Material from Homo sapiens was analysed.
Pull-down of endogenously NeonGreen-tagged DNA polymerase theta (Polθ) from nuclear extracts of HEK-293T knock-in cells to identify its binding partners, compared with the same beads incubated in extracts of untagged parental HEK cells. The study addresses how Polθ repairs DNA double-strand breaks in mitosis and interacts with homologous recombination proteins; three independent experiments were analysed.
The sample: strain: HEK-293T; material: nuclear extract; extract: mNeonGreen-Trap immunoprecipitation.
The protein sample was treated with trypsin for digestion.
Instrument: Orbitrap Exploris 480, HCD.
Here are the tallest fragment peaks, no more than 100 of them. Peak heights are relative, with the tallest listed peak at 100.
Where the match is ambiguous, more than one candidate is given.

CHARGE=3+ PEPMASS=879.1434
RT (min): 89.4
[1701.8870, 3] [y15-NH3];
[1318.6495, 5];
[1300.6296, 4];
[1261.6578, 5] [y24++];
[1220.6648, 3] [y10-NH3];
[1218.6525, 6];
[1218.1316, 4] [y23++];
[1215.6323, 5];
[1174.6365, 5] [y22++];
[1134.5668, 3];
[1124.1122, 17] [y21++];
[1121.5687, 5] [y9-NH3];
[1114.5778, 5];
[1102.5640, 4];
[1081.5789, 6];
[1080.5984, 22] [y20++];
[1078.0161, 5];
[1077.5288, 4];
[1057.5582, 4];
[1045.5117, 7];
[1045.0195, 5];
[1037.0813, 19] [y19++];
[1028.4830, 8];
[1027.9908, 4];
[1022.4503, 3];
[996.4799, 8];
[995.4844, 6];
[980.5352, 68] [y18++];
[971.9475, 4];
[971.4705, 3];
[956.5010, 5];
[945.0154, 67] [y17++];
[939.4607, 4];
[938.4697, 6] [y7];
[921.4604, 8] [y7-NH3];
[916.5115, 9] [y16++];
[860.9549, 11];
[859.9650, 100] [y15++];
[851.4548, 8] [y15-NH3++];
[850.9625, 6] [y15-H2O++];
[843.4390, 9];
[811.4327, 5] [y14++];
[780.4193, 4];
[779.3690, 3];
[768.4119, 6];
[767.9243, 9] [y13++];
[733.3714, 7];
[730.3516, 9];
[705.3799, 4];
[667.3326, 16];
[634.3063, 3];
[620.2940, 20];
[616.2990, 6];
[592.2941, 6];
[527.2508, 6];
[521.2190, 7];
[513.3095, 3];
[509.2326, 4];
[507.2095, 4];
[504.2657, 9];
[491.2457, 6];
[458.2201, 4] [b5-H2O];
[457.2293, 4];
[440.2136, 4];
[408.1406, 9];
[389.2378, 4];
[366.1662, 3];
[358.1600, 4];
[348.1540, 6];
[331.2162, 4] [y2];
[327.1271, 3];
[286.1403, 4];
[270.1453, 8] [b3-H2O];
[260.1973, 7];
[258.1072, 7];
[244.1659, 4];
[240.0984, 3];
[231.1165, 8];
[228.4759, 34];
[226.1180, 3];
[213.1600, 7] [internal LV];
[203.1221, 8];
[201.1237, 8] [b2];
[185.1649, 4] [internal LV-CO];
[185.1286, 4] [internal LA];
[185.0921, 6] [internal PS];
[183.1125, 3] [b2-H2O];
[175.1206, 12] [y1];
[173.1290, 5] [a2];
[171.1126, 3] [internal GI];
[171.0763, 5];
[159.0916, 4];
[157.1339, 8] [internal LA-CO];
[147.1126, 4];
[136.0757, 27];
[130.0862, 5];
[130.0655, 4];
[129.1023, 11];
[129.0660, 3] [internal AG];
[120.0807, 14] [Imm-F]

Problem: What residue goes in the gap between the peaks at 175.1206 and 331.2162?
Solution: The residue matching the gap of 156.0956 is arginine (R), residue mass 156.1011.

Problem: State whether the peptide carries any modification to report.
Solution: Nope.

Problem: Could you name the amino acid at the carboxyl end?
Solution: Arginine, written R.

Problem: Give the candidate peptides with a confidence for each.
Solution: LSSTSSLAGIPSPSLVSLPSFFERR (almost certain)

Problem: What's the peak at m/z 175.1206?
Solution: That peak, m/z 175.1206, is y1: the last residue (R), charge 1+.

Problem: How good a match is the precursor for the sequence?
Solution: That is an error of +2.5 ppm, since the calculated m/z is 879.1412.